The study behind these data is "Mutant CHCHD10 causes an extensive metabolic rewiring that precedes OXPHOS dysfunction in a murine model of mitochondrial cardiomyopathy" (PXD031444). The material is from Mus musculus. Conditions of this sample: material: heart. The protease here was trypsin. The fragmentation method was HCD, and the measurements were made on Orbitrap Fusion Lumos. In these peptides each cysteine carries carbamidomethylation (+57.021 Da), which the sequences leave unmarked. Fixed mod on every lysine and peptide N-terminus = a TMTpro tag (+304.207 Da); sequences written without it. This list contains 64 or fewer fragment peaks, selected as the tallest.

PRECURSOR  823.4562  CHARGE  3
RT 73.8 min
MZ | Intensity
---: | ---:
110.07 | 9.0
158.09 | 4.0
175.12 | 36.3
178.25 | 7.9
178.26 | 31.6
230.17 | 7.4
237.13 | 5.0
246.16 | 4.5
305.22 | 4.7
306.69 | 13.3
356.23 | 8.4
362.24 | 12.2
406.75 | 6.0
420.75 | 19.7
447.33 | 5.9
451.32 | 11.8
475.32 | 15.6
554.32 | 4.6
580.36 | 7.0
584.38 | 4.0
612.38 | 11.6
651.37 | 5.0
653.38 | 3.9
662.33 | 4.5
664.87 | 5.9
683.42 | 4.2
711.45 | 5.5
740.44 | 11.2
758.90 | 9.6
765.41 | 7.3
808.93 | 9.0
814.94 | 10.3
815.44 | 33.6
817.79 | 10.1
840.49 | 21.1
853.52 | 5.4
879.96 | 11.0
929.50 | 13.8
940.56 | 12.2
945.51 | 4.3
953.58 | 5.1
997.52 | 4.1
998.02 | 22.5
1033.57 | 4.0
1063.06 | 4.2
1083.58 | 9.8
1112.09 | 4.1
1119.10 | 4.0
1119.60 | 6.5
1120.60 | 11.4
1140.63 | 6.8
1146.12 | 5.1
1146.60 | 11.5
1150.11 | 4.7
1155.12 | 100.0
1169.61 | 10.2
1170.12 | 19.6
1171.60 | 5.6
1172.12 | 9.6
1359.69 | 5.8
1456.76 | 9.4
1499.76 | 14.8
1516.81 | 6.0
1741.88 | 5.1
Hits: not identified